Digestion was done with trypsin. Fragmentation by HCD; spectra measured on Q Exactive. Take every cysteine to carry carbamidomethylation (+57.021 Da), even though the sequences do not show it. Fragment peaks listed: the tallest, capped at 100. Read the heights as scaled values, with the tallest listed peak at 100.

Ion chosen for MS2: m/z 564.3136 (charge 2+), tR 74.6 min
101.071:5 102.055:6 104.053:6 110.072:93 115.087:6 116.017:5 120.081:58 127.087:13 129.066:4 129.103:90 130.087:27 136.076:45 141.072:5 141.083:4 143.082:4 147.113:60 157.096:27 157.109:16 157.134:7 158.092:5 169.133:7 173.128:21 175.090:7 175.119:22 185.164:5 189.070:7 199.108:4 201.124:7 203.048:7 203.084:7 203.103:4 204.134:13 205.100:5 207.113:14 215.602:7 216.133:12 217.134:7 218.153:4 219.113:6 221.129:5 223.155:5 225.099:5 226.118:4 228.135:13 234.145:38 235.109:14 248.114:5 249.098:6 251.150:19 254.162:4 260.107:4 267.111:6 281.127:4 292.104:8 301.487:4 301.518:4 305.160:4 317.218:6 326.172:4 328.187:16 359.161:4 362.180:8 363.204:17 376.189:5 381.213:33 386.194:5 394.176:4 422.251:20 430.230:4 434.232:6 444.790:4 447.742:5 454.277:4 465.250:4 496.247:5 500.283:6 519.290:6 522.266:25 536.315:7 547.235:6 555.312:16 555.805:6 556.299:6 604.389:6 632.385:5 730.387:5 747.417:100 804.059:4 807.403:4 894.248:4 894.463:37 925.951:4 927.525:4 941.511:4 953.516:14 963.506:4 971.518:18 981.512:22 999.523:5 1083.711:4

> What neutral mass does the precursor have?
The value is 1126.613 Da, the product of (m/z − 1.00728) and 2.

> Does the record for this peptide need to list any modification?
None.

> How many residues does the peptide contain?
Length: 10 residues.

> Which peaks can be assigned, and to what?
147.113 = y1 +K, 234.145 = y2 +S, 381.213 = y3 +F, 496.247 = y4 +D, 305.160 = y5 2+ +I, 971.518 = y9, 254.162 = b2 +RP, 422.251 = b4 +PA, 632.385 = b6 +PI, 747.417 = b7 +D, 447.742 = b8 2+ +F, 981.512 = b9 +S, 129.103 = y1-H2O, 130.087 = y1-NH3, 216.133 = y2-H2O, 363.204 = y3-H2O, 953.516 = y9-H2O, 251.150 = b5-H2O 2+, 730.387 = b7-NH3, 963.506 = b9-H2O, 604.389 = a6, 555.312 = precursor-H2O 2+, 555.805 = precursor-NH3 2+, 326.172 = internal-PID, 376.189 = internal-IDF, 120.081 = F immonium

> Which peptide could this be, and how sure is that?
RPPAPIDFSK
Confidence: confident, 99%

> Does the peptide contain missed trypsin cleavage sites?
None were missed.

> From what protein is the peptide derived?
LRP chaperone MESD (mesd, Q5ZKK4, Gallus gallus), residues 70 to 79; the same sequence is also encoded elsewhere (other genes: 1).

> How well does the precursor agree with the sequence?
The calculated m/z is 564.3140, so the error is -0.7 ppm.

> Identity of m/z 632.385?
m/z 632.385: b6, the first 6 residues (RPPAPI), charge 1+.